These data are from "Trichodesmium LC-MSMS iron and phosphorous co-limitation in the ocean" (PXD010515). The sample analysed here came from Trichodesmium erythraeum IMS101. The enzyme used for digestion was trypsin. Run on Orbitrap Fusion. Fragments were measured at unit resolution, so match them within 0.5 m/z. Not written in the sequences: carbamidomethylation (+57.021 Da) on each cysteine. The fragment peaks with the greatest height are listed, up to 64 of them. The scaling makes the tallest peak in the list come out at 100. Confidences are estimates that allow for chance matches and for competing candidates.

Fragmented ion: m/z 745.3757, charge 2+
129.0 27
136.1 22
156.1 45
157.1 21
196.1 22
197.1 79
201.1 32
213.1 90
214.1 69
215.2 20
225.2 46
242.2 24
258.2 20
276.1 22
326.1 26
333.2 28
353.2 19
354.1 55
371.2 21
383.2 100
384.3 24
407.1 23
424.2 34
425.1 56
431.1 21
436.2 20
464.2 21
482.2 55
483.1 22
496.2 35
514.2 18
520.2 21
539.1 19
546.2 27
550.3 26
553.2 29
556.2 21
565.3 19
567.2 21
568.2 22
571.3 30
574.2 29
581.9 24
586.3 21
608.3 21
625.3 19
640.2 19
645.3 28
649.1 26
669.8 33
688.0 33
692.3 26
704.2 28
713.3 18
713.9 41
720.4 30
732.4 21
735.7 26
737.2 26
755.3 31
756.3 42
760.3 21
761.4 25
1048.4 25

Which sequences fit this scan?
QLEAAGFQYVGIGH [99%]

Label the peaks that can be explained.
y4 383.2, y2 213.1, y5 482.2, b3-NH3 354.1, b2-NH3 225.2, y1 156.1, b5-NH3 496.2, b4-H2O 424.2, b6-NH3 553.2, y6 645.3, y3 326.1, y10 1048.4, y4+i 384.3, b2 242.2, immonium Y 136.1, y5+i 483.1, b3 371.2, y5-H2O 464.2, b3-H2O 353.2